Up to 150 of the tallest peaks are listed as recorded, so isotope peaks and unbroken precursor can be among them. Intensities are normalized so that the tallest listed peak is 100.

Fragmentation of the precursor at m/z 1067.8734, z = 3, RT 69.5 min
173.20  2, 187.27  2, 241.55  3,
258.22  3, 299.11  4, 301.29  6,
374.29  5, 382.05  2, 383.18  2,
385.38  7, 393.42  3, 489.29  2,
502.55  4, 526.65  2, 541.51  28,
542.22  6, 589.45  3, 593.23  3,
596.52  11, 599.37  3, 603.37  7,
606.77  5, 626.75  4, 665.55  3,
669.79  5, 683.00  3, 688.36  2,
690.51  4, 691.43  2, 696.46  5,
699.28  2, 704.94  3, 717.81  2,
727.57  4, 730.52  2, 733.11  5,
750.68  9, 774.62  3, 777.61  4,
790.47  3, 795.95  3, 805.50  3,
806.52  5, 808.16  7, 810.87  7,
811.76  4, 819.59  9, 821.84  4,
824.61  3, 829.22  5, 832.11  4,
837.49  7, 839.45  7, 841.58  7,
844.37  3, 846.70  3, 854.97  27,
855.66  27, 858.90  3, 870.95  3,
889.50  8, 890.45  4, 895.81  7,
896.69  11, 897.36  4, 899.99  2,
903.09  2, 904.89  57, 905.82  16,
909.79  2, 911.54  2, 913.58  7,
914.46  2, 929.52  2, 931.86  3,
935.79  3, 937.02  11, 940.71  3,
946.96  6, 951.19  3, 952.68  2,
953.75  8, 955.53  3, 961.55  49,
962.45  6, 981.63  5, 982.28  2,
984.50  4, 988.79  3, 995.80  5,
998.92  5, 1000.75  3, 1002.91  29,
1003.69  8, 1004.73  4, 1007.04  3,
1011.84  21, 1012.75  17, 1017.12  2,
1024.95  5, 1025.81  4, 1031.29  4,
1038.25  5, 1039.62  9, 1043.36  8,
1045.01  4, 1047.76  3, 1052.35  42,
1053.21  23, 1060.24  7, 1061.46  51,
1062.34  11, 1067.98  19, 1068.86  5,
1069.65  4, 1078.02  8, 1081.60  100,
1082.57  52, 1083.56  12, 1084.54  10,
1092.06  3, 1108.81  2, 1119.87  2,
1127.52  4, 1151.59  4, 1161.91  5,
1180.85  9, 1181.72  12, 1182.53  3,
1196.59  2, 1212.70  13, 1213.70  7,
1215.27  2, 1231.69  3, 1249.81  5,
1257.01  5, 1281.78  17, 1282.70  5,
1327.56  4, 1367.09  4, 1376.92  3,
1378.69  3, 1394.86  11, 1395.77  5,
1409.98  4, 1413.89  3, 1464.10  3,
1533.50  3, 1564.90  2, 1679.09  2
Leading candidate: MKETAESHLGQPVTQAVITVPAYFNDAQR (confidence 0.99)
Chemical formula: C140H221N39O45S
Explained intensity: 43%
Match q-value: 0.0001
Observed mass: 3200.598 Da
Labelled peaks: y3 374.29 | y4 489.29 | y9²⁺ 541.51 | y5 603.37 | b6 690.51 | b15²⁺ 819.59 | b16²⁺ 854.97 | b17²⁺ or y25³⁺ 904.89 | y7 913.58 | y8 984.50 | b19-H2O²⁺ 1002.91 | b19²⁺ 1011.84 | b20-H2O²⁺ 1052.35 | b20²⁺ 1061.46 | y9 1081.60 | y9 13C 1082.57 | y10 1180.85 | b11 1212.70 | b11 13C 1213.70 | y11 1281.78 | y11 13C 1282.70 | y12 1394.86 | y12 13C 1395.77 | y14 1564.90

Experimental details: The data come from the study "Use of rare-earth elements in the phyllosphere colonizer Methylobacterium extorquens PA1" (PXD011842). The sample was taken from Methylorubrum extorquens PA1. The sample: strain: PA1; material: bacterial cells. The protein sample was treated with trypsin for digestion. Peptides were fragmented with HCD and the spectra were recorded on Orbitrap Fusion. Low-resolution MS/MS; allow 0.5 m/z on fragment masses.